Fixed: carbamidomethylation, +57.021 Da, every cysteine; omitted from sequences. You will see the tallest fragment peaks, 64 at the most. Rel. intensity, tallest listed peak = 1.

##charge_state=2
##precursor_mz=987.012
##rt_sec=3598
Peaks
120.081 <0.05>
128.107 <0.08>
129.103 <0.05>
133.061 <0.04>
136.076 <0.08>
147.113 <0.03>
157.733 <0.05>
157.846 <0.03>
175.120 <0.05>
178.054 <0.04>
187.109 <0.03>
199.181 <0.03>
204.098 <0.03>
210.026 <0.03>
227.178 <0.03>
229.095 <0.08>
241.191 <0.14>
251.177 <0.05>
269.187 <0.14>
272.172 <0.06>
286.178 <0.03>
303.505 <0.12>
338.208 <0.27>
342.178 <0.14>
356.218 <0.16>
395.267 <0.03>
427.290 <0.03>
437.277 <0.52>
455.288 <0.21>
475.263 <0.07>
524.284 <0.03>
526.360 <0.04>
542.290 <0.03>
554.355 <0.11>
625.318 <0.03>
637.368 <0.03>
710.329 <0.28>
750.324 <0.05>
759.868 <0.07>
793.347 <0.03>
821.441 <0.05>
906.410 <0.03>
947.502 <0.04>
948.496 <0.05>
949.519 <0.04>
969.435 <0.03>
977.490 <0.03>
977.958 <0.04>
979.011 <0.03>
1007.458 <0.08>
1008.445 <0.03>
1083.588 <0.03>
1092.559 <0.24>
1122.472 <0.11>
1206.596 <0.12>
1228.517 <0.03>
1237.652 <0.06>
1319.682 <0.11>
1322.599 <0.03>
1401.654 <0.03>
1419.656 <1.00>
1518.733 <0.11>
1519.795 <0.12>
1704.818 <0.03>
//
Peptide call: [Acetyl]-LISVVPSIDTGVCDAQTR (confidence 0.85)
Theoretical neutral mass: 1971.9935 Da
Intensity explained: 64%
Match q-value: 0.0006
Source protein: Thiol peroxidase (tpx, A0ABT6TDM3)
Position in protein: 53-70
Neutral mass: 1972.009 Da
Assigned peaks: [(1419.656, "y13"), (437.277, "b4-H2O"), (710.329, "y13++"), (338.208, "b3-H2O"), (455.288, "b4"), (356.218, "b3"), (241.191, "a2"), (269.187, "b2"), (554.355, "b5"), (1518.733, "y14"), (1122.472, "y10"), (128.107, "a1"), (1007.458, "y9"), (475.263, "y4"), (759.868, "y14++"), (750.324, "y6"), (251.177, "b2-H2O"), (175.120, "y1"), (526.360, "a5"), (1704.818, "y16"), (906.410, "y8"), (187.109, "int(SV)"), (427.290, "a4"), (286.178, "int(SVV)"), (1322.599, "y12"), (1401.654, "y13-H2O")]

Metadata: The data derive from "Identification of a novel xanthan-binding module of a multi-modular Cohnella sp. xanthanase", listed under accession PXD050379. Organism of origin: Cohnella sp. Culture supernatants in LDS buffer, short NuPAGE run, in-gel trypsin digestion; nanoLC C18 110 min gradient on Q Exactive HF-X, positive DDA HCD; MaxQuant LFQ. Conditions of this sample: strain: 56 VKM B-36720; genome: JAZDQE000000000; material: culture supernatant (secretome); extract: in-gel tryptic digest. The peptides result from digestion with trypsin. Frag. method: HCD.